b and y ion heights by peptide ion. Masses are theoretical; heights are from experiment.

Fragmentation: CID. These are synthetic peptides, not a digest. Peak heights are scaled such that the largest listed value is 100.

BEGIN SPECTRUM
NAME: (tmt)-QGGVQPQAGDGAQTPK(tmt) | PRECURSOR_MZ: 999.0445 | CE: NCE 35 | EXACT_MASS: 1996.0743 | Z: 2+
mz	I(rel)	annotation
358.229	2.7	b1
376.276	9.5	y1
472.272	6.8	b3
473.328	40.6	y2
537.293	2.7	y9^2
571.340	16.2	b4
574.376	10.8	y3
699.399	60.8	b5
702.435	9.5	y4
773.472	16.2	y5
791.923	2.7	y14^2
830.493	100.0	y6
924.510	28.4	b7
945.520	36.5	y7
1002.542	4.1	y8
1052.569	5.4	b9
1073.579	2.7	y9
1167.596	54.1	b10
1201.637	2.7	y10
1224.617	2.7	b11
1295.654	4.1	b12
1298.690	51.4	y11
1423.713	4.1	b13
1426.749	5.4	y12
1524.760	9.5	b14
1525.817	14.9	y13
1639.860	2.7	y15
END SPECTRUM

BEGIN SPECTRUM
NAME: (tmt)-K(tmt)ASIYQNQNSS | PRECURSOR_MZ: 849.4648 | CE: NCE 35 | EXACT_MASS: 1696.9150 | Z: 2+
mz	I(rel)	annotation
435.183	2.0	y4
511.326	11.0	b5^2
549.226	5.0	y5
575.355	31.0	b6^2
587.428	25.0	b1
632.377	29.0	b7^2
658.465	16.0	b2
677.285	4.0	y6
696.406	71.0	b8^2
745.497	36.0	b3
753.427	100.0	b9^2
796.943	72.0	b10^2
840.348	8.0	y7
858.581	29.0	b4
953.432	2.0	y8
1021.645	40.0	b5
1040.464	1.0	y9
1111.501	2.0	y10
1149.703	43.0	b6
1263.746	20.0	b7
1391.805	8.0	b8
END SPECTRUM

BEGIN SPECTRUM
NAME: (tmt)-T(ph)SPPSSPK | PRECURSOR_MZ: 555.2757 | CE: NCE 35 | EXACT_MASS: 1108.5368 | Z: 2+
mz	I(rel)	annotation
244.166	21.0	y2
331.198	12.0	y3
350.187	2.0	y7^2
411.184	20.0	b1
418.230	6.0	y4
498.216	22.0	b2
515.282	100.0	y5
595.269	7.0	b3
612.335	28.0	y6
692.322	2.0	b4
699.367	29.0	y7
779.354	5.0	b5
866.386	5.0	b6
END SPECTRUM

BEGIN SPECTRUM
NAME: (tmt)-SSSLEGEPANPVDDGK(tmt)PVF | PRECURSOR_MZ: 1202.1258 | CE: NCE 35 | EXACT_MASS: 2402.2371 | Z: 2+
mz	I(rel)	annotation
404.234	4.0	b2
491.266	7.0	b3
604.350	11.0	b4
719.465	8.0	y4
733.393	38.0	b5
776.487	72.0	y5
790.414	8.0	b6
891.514	45.0	y6
919.457	99.0	b7
956.996	2.0	y16^2
1000.512	2.0	y17^2
1006.541	10.0	y7
1016.510	4.0	b8
1021.526	100.0	b16^2
1044.028	2.0	y18^2
1070.052	4.0	b17^2
1087.547	13.0	b9
1105.609	17.0	y8
1119.586	47.0	b18^2
1316.705	11.0	y10
1387.742	2.0	y11
1397.711	7.0	b12
1484.795	57.0	y12
1512.738	28.0	b13
1613.837	3.0	y13
1627.765	50.0	b14
1670.859	20.0	y14
1684.786	6.0	b15
1799.901	2.0	y15
1912.985	2.0	y16
END SPECTRUM

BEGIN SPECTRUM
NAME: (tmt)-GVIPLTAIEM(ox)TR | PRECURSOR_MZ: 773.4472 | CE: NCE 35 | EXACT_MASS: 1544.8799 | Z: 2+
mz	I(rel)	annotation
276.167	2.0	y2
287.192	15.0	b1
386.260	56.0	b2
423.202	9.0	y3
475.752	1.0	y8^2
499.344	100.0	b3
552.245	3.0	y4
596.397	1.0	b4
630.355	1.0	y11^2
665.329	2.0	y5
709.481	8.0	b5
736.366	6.0	y6
810.529	9.0	b6
837.413	4.0	y7
881.566	9.0	b7
950.498	2.0	y8
994.650	15.0	b8
1047.550	93.0	y9
1123.692	27.0	b9
1160.634	23.0	y10
1259.703	5.0	y11
1270.728	3.0	b10
1371.776	4.0	b11
END SPECTRUM

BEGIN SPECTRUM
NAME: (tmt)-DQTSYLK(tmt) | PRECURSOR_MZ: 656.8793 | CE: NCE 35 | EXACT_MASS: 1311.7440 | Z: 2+
mz	I(rel)	annotation
345.197	100.0	b1
376.276	99.0	y1
473.256	48.0	b2
489.360	60.0	y2
574.303	38.0	b3
652.423	7.0	y3
661.335	17.0	b4
739.455	74.0	y4
824.399	56.0	b5
840.503	60.0	y5
937.483	60.0	b6
968.561	60.0	y6
END SPECTRUM

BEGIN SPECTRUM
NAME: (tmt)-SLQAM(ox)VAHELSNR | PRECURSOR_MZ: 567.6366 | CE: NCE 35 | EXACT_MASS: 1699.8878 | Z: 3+
mz	I(rel)	annotation
376.194	30.0	y3
378.193	50.0	y6^2
413.712	40.0	y7^2
430.286	10.0	b2
463.246	20.0	y8^2
489.278	60.0	y4
536.764	20.0	y9^2
542.295	60.0	b8^2
606.816	40.0	b9^2
618.321	70.0	y5
629.382	50.0	b4
663.358	20.0	b10^2
755.379	100.0	y6
776.417	40.0	b5
826.417	40.0	y7
875.486	10.0	b6
925.485	10.0	y8
946.523	30.0	b7
END SPECTRUM

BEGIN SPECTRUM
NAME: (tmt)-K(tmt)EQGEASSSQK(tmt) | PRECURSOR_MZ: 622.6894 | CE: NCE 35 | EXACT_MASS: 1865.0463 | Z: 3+
mz	I(rel)	annotation
252.671	2.1	y2^2
294.218	6.4	b1^2
296.187	2.1	y3^2
358.739	48.9	b2^2
376.276	46.8	y1
422.768	21.3	b3^2
451.279	12.8	b4^2
483.259	2.1	y7^2
504.334	29.8	y2
515.800	85.1	b5^2
551.319	80.9	b6^2
575.799	14.9	y9^2
587.428	19.2	b1
591.366	100.0	y3
594.835	78.7	b7^2
638.351	27.7	b8^2
678.398	40.4	y4
681.867	21.3	b9^2
716.471	6.4	b2
745.896	21.3	b10^2
765.430	48.9	y5
836.468	53.2	y6
844.529	4.3	b3
965.510	4.3	y7
1022.532	10.6	y8
1030.593	6.4	b5
1101.630	6.4	b6
1150.590	8.5	y9
1188.662	2.1	b7
1275.694	2.1	b8
1279.633	2.1	y10
END SPECTRUM

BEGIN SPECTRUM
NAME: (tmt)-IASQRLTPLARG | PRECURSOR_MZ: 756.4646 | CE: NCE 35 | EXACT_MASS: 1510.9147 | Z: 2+
mz	I(rel)	annotation
232.140	2.0	y2
343.254	9.0	b1
414.291	8.0	b2
416.262	1.0	y4
442.277	2.0	y8^2
500.311	4.0	b7^2
501.323	4.0	b3
506.307	1.0	y9^2
513.314	10.0	y5
548.837	16.0	b8^2
549.823	6.0	y10^2
585.341	6.0	y11^2
605.379	10.0	b9^2
614.362	6.0	y6
629.382	6.0	b4
640.898	12.0	b10^2
718.949	100.0	b11^2
727.446	26.0	y7
785.483	5.0	b5
883.547	2.0	y8
898.567	3.0	b6
999.615	8.0	b7
1011.606	2.0	y9
1096.668	1.0	b8
1098.638	1.0	y10
1169.675	3.0	y11
1209.752	3.0	b9
1280.789	5.0	b10
END SPECTRUM

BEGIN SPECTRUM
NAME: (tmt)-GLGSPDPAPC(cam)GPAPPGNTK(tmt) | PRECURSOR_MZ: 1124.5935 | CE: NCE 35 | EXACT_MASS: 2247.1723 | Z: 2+
mz	I(rel)	annotation
376.276	3.0	y1
400.276	4.0	b2
457.297	5.0	b3
477.323	2.0	y2
544.329	9.0	b4
591.366	4.0	y3
641.382	1.0	b5
648.388	4.0	y4
662.848	3.0	y11^2
745.441	7.0	y5
746.893	5.0	y13^2
756.409	97.0	b6
842.493	46.0	y6
852.932	1.0	y15^2
896.448	10.0	y16^2
913.530	3.0	y7
924.499	39.0	b8
981.501	1.0	y18^2
1010.583	10.0	y8
1021.552	1.0	b9
1067.605	15.0	y9
1181.582	4.0	b10
1227.635	2.0	y10
1238.604	8.0	b11
1324.688	61.0	y11
1335.656	3.0	b12
1395.725	1.0	y12
1406.694	29.0	b13
1492.778	100.0	y13
1503.746	3.0	b14
1704.858	7.0	y15
1771.864	2.0	b17
1791.890	1.0	y16
1848.911	1.0	y17
1872.911	2.0	b18
END SPECTRUM

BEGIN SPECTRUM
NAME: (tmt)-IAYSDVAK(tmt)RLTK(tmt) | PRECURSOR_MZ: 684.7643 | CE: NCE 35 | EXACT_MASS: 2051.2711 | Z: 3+
mz	I(rel)	annotation
343.254	6.0	b1
376.276	6.0	y1
414.291	5.0	b2
477.323	3.0	y2
552.387	3.0	y5^2
577.355	3.0	b3
587.905	3.0	y6^2
590.407	3.0	y3
637.440	100.0	y7^2
653.892	9.0	b8^2
664.387	30.0	b4
694.953	2.0	y8^2
731.943	5.0	b9^2
738.469	6.0	y9^2
746.509	1.0	y4
779.414	35.0	b5
788.485	1.0	b10^2
820.001	7.0	y10^2
839.009	2.0	b11^2
855.519	36.0	y11^2
878.482	1.0	b6
949.519	46.0	b7
END SPECTRUM

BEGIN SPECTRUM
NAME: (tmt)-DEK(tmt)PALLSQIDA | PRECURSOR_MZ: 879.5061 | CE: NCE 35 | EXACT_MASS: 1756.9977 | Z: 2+
mz	I(rel)	annotation
345.197	5.0	b1
446.225	1.0	y4
474.240	4.0	b2
556.839	17.0	b6^2
613.381	17.0	b7^2
642.890	1.0	y10^2
656.897	15.0	b8^2
707.411	11.0	y11^2
720.927	77.0	b9^2
777.469	51.0	b10^2
830.462	1.0	y8
831.498	14.0	b3
834.982	100.0	b11^2
927.515	6.0	y9
928.550	2.0	b4
999.588	4.0	b5
1112.672	6.0	b6
1225.756	7.0	b7
1284.772	4.0	y10
1312.788	3.0	b8
1413.815	4.0	y11
1440.846	1.0	b9
END SPECTRUM